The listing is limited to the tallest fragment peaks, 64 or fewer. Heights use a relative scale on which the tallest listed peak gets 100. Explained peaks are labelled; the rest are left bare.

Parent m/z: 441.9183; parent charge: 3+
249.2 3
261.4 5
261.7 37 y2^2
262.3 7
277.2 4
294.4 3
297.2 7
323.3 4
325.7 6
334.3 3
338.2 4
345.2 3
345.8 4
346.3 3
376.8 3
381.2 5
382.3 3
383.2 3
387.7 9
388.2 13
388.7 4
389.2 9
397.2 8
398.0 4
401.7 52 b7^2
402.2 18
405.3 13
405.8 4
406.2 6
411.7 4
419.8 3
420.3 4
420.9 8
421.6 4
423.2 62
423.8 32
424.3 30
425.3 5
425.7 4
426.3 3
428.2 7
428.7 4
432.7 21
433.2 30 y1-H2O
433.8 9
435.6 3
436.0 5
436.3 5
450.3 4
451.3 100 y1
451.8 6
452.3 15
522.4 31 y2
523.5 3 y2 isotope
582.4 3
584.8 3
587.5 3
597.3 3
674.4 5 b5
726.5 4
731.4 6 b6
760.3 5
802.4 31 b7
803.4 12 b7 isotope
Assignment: M(+15.99)HLYLGAAK(+304.21) [98%]
PTMs: oxidation on M1 and a TMTpro tag on K9; Formula: C54[13C]7H99N13[15N]2O15S; Monoisotopic mass: 1322.7341 Da; Mass error: -0.8 ppm; Explained intensity: 42%; Observed mass: 1322.733 Da; Stretches of unproven order: M1-L5

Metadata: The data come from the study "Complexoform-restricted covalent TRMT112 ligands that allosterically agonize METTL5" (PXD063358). Organism: Homo sapiens. Experimental condition: strain: Ramos; material: cells; extract: streptavidin enrichment of probe-labelled proteins (protein-directed ABPP); method: TMT multiplex, MS3, Orbitrap; multiplexed conditions: DMSO or competitors FWG-1A, FWG-1B, FWG-2A, FWG-2B (50 µM, 3 h) followed by alkyne probes FWG-3A, FWG-3B, FWG-4A, FWG-4B (10 µM, 1 h); fraction: 03. For digestion, trypsin was used. The method of fragmentation was CID. The fragment scans are low resolution (about ±0.5 m/z).